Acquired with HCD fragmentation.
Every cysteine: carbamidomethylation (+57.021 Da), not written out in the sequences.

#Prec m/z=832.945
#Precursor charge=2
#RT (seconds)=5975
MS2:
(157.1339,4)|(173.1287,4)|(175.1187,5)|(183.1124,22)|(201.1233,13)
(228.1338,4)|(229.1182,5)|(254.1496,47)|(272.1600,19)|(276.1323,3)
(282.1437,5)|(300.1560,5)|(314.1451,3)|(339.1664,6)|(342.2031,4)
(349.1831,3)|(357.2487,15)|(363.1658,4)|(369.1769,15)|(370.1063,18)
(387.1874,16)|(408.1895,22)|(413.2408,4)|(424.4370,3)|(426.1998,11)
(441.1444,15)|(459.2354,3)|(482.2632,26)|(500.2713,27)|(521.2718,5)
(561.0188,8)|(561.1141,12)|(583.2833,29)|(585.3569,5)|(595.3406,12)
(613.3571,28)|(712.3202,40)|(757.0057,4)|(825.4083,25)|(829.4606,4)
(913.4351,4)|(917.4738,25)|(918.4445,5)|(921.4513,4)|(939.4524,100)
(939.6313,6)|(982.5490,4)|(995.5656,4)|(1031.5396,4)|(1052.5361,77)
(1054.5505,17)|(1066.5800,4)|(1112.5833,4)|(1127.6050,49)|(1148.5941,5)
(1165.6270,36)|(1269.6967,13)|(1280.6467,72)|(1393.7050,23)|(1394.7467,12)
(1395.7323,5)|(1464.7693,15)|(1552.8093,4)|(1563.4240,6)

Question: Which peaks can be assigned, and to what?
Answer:
y1+ +R 175.1187
y3+ +SS 349.1831
y5+ +SF 583.2833
y6+ +E 712.3202
y7+ +I 825.4083
y8+ +N 939.4524
y9+ +I 1052.5361
y10+ +L 1165.6270
y11+ +D 1280.6467
y13+ +AI 1464.7693
b2+ +IS 201.1233
b3+ +A 272.1600
b5+ +ID 500.2713
b6+ +L 613.3571
y10-NH3+ 1148.5941
b2-H2O+ 183.1124
b3-H2O+ 254.1496
b5-H2O+ 482.2632
b6-H2O+ 595.3406
a2+ 173.1287
a6+ 585.3569
IN internal 228.1338
ID internal 229.1182
AID internal 300.1560
IDL internal 342.2031
SAID internal 387.1874
AIDL internal 413.2408

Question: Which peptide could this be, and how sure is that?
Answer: ISAIDLINIESFSSR
Reliability: 0.99